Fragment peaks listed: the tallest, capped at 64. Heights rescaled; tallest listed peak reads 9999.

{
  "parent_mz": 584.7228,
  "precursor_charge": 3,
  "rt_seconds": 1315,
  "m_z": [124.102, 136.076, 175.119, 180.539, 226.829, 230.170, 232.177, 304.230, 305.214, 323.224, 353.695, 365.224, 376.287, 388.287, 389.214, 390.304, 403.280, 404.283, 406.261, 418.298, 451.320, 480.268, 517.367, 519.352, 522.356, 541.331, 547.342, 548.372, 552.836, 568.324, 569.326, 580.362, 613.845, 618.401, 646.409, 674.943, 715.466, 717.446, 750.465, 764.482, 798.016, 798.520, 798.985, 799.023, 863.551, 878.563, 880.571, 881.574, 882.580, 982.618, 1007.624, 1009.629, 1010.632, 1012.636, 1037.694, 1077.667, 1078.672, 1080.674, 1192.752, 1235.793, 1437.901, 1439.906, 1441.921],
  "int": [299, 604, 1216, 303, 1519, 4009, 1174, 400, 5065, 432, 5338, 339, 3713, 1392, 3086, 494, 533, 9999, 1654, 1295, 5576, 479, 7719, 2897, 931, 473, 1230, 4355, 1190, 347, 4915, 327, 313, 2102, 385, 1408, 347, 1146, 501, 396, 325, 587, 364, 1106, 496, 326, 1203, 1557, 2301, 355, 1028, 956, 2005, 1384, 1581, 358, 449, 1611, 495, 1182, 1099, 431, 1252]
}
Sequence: (tmtpro)-VIPTPGK(tmtpro)K(tmtpro), tentative, 60% or something else, tentative, 40%
Fragment matches: cleaved tag 305.214, a1 376.287, b1 404.283, y1 451.320, b2 517.367, y4++ 519.352, y6++ 618.401, y7++ 674.943, b4 715.466, y4 1037.694, y6 1235.793

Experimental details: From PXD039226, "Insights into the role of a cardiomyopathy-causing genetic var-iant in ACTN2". In terms of species, the sample is from Mus musculus. Experimental condition: strain: C57BL/6J; material: embryonic heart ventricle; time: embryonic day 15.5; multiplexed genotypes: wild type and homozygous Actn2 p.Met228Thr (6 each). Enzymatic digestion was performed using trypsin. Instrument of acquisition: Q Exactive HF.